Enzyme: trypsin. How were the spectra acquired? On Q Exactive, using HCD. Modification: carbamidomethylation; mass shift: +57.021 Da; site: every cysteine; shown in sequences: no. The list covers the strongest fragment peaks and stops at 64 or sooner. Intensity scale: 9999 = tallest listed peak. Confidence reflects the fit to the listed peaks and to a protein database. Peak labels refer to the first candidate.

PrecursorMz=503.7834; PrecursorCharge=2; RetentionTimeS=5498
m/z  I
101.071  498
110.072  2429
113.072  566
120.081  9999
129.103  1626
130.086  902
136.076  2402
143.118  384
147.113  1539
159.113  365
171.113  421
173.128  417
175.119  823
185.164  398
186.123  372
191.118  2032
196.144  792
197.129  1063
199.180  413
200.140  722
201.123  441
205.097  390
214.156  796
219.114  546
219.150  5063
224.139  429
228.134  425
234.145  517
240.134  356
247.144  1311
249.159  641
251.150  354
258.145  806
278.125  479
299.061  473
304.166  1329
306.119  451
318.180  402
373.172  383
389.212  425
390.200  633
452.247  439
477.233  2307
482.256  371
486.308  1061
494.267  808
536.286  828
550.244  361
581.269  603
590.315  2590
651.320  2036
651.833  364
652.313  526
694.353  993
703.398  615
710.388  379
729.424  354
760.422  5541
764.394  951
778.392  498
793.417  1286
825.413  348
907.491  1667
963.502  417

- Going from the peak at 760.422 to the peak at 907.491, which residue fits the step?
  Difference 147.069, in line with phenylalanine (F) (residue mass 147.068).

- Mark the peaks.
  147.113,y1
390.200,y3
477.233,y4
590.315,y5
703.398,y6
760.422,y7
907.491,y8
247.144,b2
304.166,b3
129.103,y1-H2O
130.086,y1-NH3
258.145,y2-H2O
373.172,y3-NH3
219.150,a2
143.118,GI-CO internal
171.113,GI internal
173.128,IS-CO internal
201.123,IS internal
205.097,FG internal
318.180,FGI internal
120.081,immonium F

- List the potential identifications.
    VFGIISNEK: 99%

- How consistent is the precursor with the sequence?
  Expected m/z 503.7820; deviation +2.7 ppm.

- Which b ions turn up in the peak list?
  b2 and b3.